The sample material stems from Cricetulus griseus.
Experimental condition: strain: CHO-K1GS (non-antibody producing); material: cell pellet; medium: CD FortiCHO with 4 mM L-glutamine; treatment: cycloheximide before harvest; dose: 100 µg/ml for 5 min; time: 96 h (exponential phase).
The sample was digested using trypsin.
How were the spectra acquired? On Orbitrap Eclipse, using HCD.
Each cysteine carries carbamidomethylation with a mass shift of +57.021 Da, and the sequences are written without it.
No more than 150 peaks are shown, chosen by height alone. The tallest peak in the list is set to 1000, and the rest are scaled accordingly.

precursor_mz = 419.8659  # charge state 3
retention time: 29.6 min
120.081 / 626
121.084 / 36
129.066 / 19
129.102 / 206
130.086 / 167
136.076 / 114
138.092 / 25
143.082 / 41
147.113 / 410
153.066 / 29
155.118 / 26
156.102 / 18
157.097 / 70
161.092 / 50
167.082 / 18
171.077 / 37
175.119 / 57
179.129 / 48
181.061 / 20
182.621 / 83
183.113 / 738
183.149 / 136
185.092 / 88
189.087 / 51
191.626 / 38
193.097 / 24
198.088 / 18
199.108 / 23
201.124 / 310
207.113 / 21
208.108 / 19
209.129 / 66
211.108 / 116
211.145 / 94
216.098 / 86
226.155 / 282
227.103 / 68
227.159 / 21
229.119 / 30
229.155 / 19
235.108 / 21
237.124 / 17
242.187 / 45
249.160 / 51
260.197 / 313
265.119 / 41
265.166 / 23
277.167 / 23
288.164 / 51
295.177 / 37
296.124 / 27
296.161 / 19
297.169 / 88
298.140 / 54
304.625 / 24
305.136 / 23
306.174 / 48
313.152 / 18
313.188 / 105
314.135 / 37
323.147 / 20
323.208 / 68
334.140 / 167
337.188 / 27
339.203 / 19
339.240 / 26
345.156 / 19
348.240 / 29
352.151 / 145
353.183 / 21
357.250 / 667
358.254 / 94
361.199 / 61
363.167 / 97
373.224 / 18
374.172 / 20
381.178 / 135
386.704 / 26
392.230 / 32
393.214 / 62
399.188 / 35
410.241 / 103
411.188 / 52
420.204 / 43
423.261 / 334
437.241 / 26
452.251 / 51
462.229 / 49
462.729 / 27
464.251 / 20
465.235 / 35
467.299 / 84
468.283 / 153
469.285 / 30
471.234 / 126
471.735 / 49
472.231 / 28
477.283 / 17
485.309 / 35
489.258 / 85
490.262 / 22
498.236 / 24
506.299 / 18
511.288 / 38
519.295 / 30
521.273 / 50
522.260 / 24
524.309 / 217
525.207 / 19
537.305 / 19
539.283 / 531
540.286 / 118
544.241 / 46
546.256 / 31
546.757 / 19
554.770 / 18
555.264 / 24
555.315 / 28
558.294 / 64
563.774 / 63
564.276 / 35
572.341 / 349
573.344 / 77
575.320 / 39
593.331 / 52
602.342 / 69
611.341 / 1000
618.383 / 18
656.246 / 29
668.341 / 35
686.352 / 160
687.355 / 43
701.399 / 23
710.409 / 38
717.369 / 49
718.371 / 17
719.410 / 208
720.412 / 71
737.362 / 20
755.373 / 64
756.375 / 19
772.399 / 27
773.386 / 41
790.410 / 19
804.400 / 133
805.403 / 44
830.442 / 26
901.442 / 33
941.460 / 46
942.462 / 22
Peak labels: {"804.400": "y6", "471.234": "y7^2", "489.258": "y3", "602.342": "y4", "563.774": "y9^2", "361.199": "y2", "175.119": "y1", "717.369": "y5", "471.735": "y7^2 isotope", "462.229": "y7-H2O^2", "941.460": "y7", "805.403": "y6 isotope", "564.276": "y9^2 isotope", "656.246": "b6", "472.231": "y3-NH3", "462.729": "y7-H2O^2 isotope", "555.264": "y9-NH3^2", "942.462": "y7 isotope", "490.262": "y3 isotope", "554.770": "y9-H2O^2", "718.371": "y5 isotope"}
Candidates, best first:
- MGQHSDIQWR | 0.90
Chemical formula: C53H80N18O16S
Matched intensity: 8%
Cleavages seen: 8 of 9
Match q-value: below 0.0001
Neutral mass: 1256.576 Da
Residues whose order the peaks leave open: G2-Q3
Probably co-isolated: KPSPEFSQPLK, charge 3, m/z 419.90; its peaks: y1 147.113, b2 226.155, y2 260.197, b3 313.188, y3 357.250, b4 410.241, y4 485.309, b5 539.283, y5 572.341, b6 686.352, y6 719.410, b7 773.386, b8 901.442